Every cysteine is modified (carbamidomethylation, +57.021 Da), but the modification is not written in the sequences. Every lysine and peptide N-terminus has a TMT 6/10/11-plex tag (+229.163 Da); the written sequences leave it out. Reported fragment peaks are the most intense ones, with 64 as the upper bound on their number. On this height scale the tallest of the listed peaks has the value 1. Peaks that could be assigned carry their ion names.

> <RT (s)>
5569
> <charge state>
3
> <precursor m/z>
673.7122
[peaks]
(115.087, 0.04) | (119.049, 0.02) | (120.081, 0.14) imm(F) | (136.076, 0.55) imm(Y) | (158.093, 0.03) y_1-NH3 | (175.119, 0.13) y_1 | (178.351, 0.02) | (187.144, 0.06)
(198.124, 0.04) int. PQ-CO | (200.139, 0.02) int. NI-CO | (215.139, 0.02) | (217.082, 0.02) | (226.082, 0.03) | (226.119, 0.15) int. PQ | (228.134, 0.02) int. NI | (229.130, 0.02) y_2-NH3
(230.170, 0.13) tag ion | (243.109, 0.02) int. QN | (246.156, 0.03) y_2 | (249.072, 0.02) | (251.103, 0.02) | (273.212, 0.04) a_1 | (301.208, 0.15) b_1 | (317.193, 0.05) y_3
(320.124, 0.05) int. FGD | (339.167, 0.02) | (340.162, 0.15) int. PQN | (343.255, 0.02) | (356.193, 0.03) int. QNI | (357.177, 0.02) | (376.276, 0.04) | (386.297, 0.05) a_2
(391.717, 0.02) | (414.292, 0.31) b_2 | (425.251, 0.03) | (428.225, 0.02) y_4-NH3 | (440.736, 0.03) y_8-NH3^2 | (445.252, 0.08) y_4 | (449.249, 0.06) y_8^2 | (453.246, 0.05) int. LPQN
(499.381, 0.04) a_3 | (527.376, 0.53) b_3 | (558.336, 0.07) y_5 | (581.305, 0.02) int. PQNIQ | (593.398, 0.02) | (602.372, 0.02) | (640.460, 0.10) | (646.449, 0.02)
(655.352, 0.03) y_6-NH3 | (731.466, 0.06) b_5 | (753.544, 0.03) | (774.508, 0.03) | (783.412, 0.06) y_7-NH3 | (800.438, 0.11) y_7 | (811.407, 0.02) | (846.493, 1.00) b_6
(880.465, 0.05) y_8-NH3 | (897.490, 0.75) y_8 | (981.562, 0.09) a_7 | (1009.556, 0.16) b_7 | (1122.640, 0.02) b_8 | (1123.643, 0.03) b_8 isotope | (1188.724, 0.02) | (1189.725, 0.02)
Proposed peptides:
#1 ALLFGDYLPQNIQAAR (high)
Elemental formula: C90[13C]4H148N23[15N]O25
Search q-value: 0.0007
Protein: Protein sel-1 homolog 1 (SEL1L, Q9UBV2)
Location: 228-243
Taxon: Homo sapiens
Precursor neutral mass: 2018.115 Da
Order not fixed by the main ion series: F4-G5, Q10-N11

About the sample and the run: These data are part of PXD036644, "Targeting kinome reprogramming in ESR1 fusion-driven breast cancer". Species listed for the study: Homo sapiens and Mus musculus. Experimental condition: material: patient-derived xenograft tumor; clinical group: ER-positive breast cancer; fraction: 05. The protein sample was treated with trypsin for digestion. Acquired on LTQ Orbitrap with HCD.